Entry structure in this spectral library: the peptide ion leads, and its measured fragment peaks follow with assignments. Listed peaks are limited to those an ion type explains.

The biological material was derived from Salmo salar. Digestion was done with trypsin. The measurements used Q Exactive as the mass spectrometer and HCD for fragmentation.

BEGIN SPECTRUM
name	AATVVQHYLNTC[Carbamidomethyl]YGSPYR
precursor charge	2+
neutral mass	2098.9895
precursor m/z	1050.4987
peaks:
110.072 0.454 imm(H)
115.087 0.153 a(2)
136.076 0.155 imm(Y)
143.081 0.138 b(2)
173.092 0.103 int(AT)
173.128 0.299 int(TV-CO)
175.119 0.301 y(1)
201.123 0.188 int(TV)
226.118 0.873 b(3)-H2O
228.134 0.125 int(VQ)
244.129 0.964 b(3)
273.134 0.191 int(HY-CO)
301.129 0.174 int(HY)
315.202 0.272 a(4)
325.186 1.000 b(4)-H2O
343.197 0.743 b(4)
365.192 0.138 int(VQH)
414.269 0.137 a(5)
418.209 0.168 y(3)-NH3
424.254 0.271 b(5)-H2O
435.233 0.270 y(3)
442.265 0.214 b(5)
522.266 0.098 y(4)
579.285 0.175 y(5)
707.376 0.234 b(7)
742.341 0.107 y(6)
757.326 0.095 y(12)-NH3++
765.837 0.177 y(12)++
820.860 0.129 y(13)-H2O++
821.360 0.147 y(13)-NH3++
870.439 0.268 b(8)
902.374 0.190 y(7)
983.535 0.108 b(9)
1003.437 0.160 y(8)
1117.459 0.276 y(9)
1230.543 0.404 y(10)
1393.615 0.638 y(11)
1530.662 0.564 y(12)
1641.704 0.111 y(13)-NH3
1658.706 0.225 y(13)
1659.704 0.284 y(13) isotope
END SPECTRUM
Certainty: 99%

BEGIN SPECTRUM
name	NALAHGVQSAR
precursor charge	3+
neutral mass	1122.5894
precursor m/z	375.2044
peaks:
101.071 0.118 imm(Q)
110.071 0.877 imm(H)
157.133 0.131 int(AL-CO)
158.092 0.698 a(2)
175.119 0.470 y(1)
181.108 0.172 int(AH-CO)
185.128 0.069 int(AL)
186.087 0.211 b(2)
195.088 0.092 int(HG)
209.103 0.477 int(AH)
222.121 0.085 y(4)-H2O++
229.130 0.074 y(2)-NH3
246.155 0.145 y(2)
266.126 0.124 int(AHG)
316.160 0.065 y(3)-NH3
333.188 0.531 y(3)
369.188 0.075 y(7)-NH3++
377.701 1.000 y(7)++
404.211 0.065 y(8)-H2O++
404.706 0.080 y(8)-NH3++
413.218 0.266 y(8)++
443.237 0.127 y(4)-H2O
444.222 0.287 y(4)-NH3
461.246 0.479 y(4)
469.762 0.078 y(9)++
470.264 0.089 y(9)++ isotope
505.278 0.062 y(10)++
560.314 0.168 y(5)
600.308 0.115 y(6)-NH3
617.336 0.998 y(6)
754.392 0.141 y(7)
825.437 0.076 y(8)
END SPECTRUM
Certainty: 99%

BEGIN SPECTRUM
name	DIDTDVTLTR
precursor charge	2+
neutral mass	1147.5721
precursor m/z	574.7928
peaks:
158.092 0.017 y(1)-NH3
175.119 0.076 y(1)
189.087 0.029 int(DT-CO)
199.071 0.023 int(DT-H2O)
201.123 1.000 a(2)
215.138 0.011 int(TL)
217.082 0.056 int(DT)
229.118 0.153 b(2)
259.141 0.017 y(2)-NH3
276.167 0.031 y(2)
314.097 0.023 int(DTD-H2O)
316.151 0.013 a(3)
332.108 0.032 int(DTD)
344.146 0.027 b(3)
372.226 0.018 y(3)-NH3
389.250 0.032 y(3)
431.175 0.011 int(DTDV)
473.268 0.011 y(4)-NH3
490.299 0.107 y(4)
589.366 0.155 y(5)
704.393 0.109 y(6)
805.440 0.119 y(7)
902.458 0.056 y(8)-H2O
920.467 0.302 y(8)
END SPECTRUM
Certainty: 99%